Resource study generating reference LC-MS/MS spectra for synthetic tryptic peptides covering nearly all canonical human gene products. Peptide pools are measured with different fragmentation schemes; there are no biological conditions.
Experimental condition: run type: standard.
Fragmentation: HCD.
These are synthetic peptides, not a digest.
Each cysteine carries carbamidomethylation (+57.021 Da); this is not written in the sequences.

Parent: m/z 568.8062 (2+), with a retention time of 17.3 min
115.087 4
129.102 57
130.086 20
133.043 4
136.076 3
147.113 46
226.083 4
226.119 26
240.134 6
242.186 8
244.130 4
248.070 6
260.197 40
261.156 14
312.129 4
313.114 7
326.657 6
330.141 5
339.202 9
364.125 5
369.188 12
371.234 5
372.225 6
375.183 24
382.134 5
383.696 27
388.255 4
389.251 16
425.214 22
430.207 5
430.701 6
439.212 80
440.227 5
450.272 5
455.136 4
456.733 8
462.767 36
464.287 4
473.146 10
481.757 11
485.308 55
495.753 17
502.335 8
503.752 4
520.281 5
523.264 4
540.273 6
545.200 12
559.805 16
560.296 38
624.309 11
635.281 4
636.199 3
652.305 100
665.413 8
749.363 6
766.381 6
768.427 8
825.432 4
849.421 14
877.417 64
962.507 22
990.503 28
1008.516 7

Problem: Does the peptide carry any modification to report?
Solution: None to report.

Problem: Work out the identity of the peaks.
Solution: y1+ +K (147.113); y2+ +L (260.197); y3+ +Q (388.255); y4+ +P (485.308); y7+ +GPE (768.427); y8++ +R (462.767); y9++ +D (520.281); b3+ +PDR (369.188); b5+ +GP (523.264); b6+ +E (652.305); b6++ (326.657); b7+ +P (749.363); b7++ (375.183); b8+ +Q (877.417); b8++ (439.212); b9+ +L (990.503); b9++ (495.753); y1-H2O+ (129.102); y1-NH3+ (130.086); y2-H2O+ (242.186); b6-NH3+ (635.281); b8-H2O++ (430.207); b8-NH3++ (430.701); a6+ (624.309); a8+ (849.421); a9+ (962.507); precursor-H2O++ (559.805); precursor-NH3++ (560.296); PQ internal (226.119); PQL internal (339.202); RGPE internal (440.227)

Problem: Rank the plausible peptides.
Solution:
1. PDRGPEPQLK | 0.99

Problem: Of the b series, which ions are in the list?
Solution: b3, b5, b6, b7, b8 and b9.

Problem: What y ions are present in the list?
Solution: y1, y2, y3, y4, y7, y8 and y9.

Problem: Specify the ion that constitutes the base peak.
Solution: That's b6+ at m/z 652.305, in other words the first 6 residues (PDRGPE), charge 1+.